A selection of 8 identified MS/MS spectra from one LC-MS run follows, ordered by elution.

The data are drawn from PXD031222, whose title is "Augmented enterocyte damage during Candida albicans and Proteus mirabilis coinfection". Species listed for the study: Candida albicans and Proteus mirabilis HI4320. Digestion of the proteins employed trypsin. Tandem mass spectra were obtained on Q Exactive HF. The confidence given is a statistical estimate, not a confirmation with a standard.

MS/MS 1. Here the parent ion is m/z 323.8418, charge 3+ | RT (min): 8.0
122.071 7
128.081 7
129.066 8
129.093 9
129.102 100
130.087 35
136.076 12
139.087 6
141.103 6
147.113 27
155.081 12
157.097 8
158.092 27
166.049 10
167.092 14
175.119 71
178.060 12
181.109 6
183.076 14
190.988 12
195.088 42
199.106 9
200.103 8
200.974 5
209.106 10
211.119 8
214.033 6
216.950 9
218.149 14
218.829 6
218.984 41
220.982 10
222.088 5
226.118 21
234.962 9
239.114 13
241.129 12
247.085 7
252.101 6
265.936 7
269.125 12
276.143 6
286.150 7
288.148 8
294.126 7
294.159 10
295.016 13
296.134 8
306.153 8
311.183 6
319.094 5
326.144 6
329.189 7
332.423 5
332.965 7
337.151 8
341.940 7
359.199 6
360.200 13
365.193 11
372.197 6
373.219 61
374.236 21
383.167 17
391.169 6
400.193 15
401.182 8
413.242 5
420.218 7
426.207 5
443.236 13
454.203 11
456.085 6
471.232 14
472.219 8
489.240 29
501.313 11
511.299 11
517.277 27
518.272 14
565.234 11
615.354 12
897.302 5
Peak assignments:
ion	m/z
y1-H2O	129.10
y1-NH3	130.09
y1	147.11
b2-NH3	183.08
b2	200.10
y2	218.15
y4	374.24
y5	511.30
Sequence: AQASTHGVAK
Match confidence: 90%
Mass error: -0.4 ppm
Intensity explained: 20%
Source protein: Phosphoglycerate kinase (pgk, B4EUH8)
Taxon: Proteus mirabilis
Order not fixed by the main ion series: A1-Q2, A3-T5, G7-V8

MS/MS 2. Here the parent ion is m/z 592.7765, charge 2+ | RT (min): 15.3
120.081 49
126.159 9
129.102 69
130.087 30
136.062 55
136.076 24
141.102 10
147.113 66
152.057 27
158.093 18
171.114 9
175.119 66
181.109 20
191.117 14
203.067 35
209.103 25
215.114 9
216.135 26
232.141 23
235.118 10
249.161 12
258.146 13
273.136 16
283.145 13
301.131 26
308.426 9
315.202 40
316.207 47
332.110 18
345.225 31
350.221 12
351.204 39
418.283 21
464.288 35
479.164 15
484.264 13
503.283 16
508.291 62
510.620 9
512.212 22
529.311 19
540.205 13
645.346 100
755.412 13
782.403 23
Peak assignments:
ion	m/z
immonium Y	136.08
y1-NH3	158.09
y1	175.12
b2	203.07
y2-NH3	215.11
y2	232.14
b3	332.11
y3	345.23
y4	508.29
a5	512.21
b5	540.21
y5	645.35
y6	782.40
Sequence: SDEAHHYLGR
Match confidence: 99%
Mass error: +1.2 ppm
Intensity explained: 36%
Source protein: Na(+)-translocating NADH-quinone reductase subunit A (nqrA, B4EUT4)
Taxon: Proteus mirabilis
Order not fixed by the main ion series: S1-D2

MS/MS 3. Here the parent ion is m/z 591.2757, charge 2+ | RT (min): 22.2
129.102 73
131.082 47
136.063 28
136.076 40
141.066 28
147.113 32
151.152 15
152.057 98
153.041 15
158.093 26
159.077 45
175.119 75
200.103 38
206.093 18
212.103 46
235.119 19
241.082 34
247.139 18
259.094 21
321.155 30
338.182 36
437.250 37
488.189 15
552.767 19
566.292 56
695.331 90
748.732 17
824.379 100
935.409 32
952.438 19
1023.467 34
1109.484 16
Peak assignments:
ion	m/z
a2	131.08
immonium Y	136.08
b2-H2O	141.07
y1-NH3	158.09
b2	159.08
y1	175.12
int(AQ)	200.10
b3-H2O	212.10
int(EE-H2O)	241.08
int(EE)	259.09
y2-NH3	321.16
y2	338.18
y3	437.25
y4	566.29
y5	695.33
y6	824.38
y7-NH3	935.41
y7	952.44
y8	1023.47
Sequence: ASAQEEEVYR
Match confidence: 99%
Mass error: +0.7 ppm
Intensity explained: 69%
Source protein: Plasmid ATP-dependent helicase (PMI2480, B4EWU7)
Taxon: Proteus mirabilis
Order not fixed by the main ion series: A1-S2

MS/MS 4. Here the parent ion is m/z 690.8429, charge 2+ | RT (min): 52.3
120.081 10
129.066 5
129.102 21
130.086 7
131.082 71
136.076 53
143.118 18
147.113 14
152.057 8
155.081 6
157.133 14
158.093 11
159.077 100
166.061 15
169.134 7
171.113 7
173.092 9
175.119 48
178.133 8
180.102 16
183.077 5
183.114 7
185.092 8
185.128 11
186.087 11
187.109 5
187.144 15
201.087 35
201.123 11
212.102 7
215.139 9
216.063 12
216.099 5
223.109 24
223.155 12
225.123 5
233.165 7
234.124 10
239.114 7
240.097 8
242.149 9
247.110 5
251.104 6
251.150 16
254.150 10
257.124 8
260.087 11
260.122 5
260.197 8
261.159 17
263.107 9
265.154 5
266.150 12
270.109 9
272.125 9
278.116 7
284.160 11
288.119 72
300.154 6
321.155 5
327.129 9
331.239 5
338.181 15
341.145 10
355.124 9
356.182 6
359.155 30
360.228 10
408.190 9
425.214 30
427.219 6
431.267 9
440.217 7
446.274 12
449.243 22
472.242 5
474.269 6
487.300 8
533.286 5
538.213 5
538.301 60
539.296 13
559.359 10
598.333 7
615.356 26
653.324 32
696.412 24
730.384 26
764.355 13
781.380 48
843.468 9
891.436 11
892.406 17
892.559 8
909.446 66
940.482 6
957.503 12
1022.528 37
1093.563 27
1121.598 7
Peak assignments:
ion	m/z
a2	131.08
immonium Y	136.08
int(AL-CO)	157.13
y1-NH3	158.09
b2	159.08
int(AE-CO)	173.09
y1	175.12
int(AE-H2O)	183.08
int(LS-H2O)	183.11
int(AL)	185.13
int(AE)	201.09
int(LS)	201.12
int(SY-CO)	223.11
int(LQ)	242.15
int(SY)	251.10
int(QQ)	257.12
a3	260.12
b3-H2O	270.11
int(AEA)	272.13
b3	288.12
y2-NH3	321.16
y2	338.18
b4-H2O	341.15
b4	359.16
y3-NH3	408.19
y3	425.21
b5	472.24
y4	538.30
y5	653.32
y6-NH3	764.36
y6	781.38
y7-H2O	891.44
y7-NH3	892.41
y7	909.45
y8	1022.53
y9	1093.56
Sequence: SAEALQQDLSYR
Match confidence: 99%
Mass error: +2.3 ppm
Intensity explained: 59%
Source protein: Ribonuclease E (rne, B4ETC0)
Taxon: Proteus mirabilis
Order not fixed by the main ion series: S1-A2

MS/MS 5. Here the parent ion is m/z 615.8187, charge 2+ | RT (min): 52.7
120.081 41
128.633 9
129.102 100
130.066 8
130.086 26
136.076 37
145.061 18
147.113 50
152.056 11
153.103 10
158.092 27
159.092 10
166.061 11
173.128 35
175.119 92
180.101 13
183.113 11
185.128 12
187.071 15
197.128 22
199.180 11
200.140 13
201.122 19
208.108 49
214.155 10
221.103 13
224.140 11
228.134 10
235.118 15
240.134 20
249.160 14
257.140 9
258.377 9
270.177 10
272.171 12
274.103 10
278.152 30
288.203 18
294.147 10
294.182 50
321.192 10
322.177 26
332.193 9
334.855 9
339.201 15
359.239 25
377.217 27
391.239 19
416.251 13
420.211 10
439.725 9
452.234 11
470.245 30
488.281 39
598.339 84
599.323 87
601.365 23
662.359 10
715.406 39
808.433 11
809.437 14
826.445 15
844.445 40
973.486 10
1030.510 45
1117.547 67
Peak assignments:
ion	m/z
y1-NH3	158.09
a2	173.13
y1	175.12
b2-H2O	183.11
b2	201.12
b3-H2O	240.13
int(SGE)	274.10
y2	288.20
y3	359.24
y4	488.28
y5	601.37
y6	715.41
y7-H2O	826.45
y7	844.45
y8	973.49
y9	1030.51
y10	1117.55
Sequence: ISGEENLEALR
Match confidence: 99%
Mass error: -1.9 ppm
Intensity explained: 33%
Source protein: Ribonuclease R (rnr, B4F273)
Taxon: Proteus mirabilis
Order not fixed by the main ion series: none

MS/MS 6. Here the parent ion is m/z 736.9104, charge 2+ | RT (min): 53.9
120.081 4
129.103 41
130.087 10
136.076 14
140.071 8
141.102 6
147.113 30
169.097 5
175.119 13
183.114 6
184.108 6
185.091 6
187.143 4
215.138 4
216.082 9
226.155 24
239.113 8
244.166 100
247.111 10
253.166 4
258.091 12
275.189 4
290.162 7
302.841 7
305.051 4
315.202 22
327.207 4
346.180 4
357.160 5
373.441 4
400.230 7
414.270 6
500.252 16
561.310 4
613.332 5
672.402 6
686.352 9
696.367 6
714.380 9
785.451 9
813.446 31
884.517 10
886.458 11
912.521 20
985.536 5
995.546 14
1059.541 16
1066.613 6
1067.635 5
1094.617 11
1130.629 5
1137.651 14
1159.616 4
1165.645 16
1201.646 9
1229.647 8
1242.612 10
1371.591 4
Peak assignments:
ion	m/z
y1-H2O	129.10
y1-NH3	130.09
int(AP-CO)	141.10
y1	147.11
int(AP)	169.10
int(IT-CO)	187.14
int(IT)	215.14
y2-H2O	226.16
y2	244.17
int(VM(+15.99))	247.11
b2-NH3	253.17
y3	315.20
int(VVM(+15.99))	346.18
y4	414.27
b4	500.25
y5	561.31
b5	613.33
b6-H2O	696.37
b6	714.38
a7	785.45
b7	813.45
a8	884.52
b8	912.52
b9-CH4SO	995.55
b9	1059.54
b10-CH4SO	1094.62
b11	1229.65
Sequence: IRDDITVVM(+15.99)VAPK
Match confidence: 99%
Mass error: -0.4 ppm
Intensity explained: 65%
Source protein: Ketol-acid reductoisomerase (NADP(+)) (ilvC, B4F1U6)
Taxon: Proteus mirabilis
Order not fixed by the main ion series: I1-D4

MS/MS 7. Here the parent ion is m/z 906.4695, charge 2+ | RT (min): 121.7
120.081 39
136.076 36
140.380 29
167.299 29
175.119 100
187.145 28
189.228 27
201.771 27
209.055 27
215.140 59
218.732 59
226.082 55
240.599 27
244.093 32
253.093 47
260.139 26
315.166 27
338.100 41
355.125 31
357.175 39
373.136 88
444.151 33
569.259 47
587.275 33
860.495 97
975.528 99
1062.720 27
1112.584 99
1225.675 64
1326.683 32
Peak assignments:
ion	m/z
y1	175.12
int(LT-CO)	187.15
int(LT)	215.14
b2-H2O	226.08
b2	244.09
int(HD)	253.09
b3-H2O	355.13
int(NEL)	357.18
b3	373.14
b5-H2O	569.26
b5	587.28
y8	860.50
y9	975.53
y10	1112.58
y11	1225.68
Sequence: ENELTIHDSAIMGIIR
Match confidence: 90%
Mass error: -0.2 ppm
Intensity explained: 65%
Source protein: Lon protease (lon, B4EU55)
Taxon: Proteus mirabilis
Order not fixed by the main ion series: E1-N2, L4-T5, S9-I15

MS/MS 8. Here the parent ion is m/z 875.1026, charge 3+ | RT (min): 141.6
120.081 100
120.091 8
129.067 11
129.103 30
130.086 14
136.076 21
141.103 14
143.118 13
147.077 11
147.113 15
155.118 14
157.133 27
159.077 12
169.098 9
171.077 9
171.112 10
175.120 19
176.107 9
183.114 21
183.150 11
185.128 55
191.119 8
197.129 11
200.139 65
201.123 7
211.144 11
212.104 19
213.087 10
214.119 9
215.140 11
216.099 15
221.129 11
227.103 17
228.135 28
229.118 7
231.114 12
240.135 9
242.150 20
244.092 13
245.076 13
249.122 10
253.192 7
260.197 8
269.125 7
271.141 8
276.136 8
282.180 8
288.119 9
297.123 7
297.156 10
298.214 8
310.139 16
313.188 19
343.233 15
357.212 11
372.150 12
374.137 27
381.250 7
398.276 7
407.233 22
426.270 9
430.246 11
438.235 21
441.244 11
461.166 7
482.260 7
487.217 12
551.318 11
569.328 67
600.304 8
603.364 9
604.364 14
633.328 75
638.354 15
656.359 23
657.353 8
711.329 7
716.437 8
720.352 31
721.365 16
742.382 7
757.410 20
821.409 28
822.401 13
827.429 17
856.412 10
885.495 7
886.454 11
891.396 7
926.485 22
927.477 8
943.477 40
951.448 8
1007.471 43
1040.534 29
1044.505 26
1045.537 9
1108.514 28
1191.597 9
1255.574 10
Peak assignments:
ion	m/z
immonium F	120.08
y1-H2O	129.10
y1-NH3	130.09
y1	147.11
a2	157.13
b2	185.13
int(SGA)	216.10
int(ALG)	242.15
y2	260.20
int(GVN)	271.14
int(GAF)	276.14
int(TGE)	288.12
b3	298.21
int(ALGA)	313.19
y3-CH4SO	343.23
int(GAQD)	372.15
int(PEM(+15.99))	374.14
a5	398.28
y3	407.23
b5	426.27
int(SPEM(+15.99))	461.17
y5-CH4SO	569.33
y5	633.33
y6-CH4SO	656.36
y6	720.35
y7-CH4SO	757.41
y7	821.41
b9	827.43
y8-CH4SO	886.45
b10	926.49
y9-CH4SO	943.48
y9	1007.47
b11	1040.53
y10	1108.51
y11	1255.57
Sequence: IALGAQDTGVNLSGAFTGETSPEM(+15.99)LK
Match confidence: 99%
Mass error: +0.5 ppm
Intensity explained: 52%
Source protein: Triosephosphate isomerase (tpiA, B4F161)
Taxon: Proteus mirabilis
Order not fixed by the main ion series: I1-A2, G4-A5, Q6-G9, L12-A15, G18-E19, P22-E23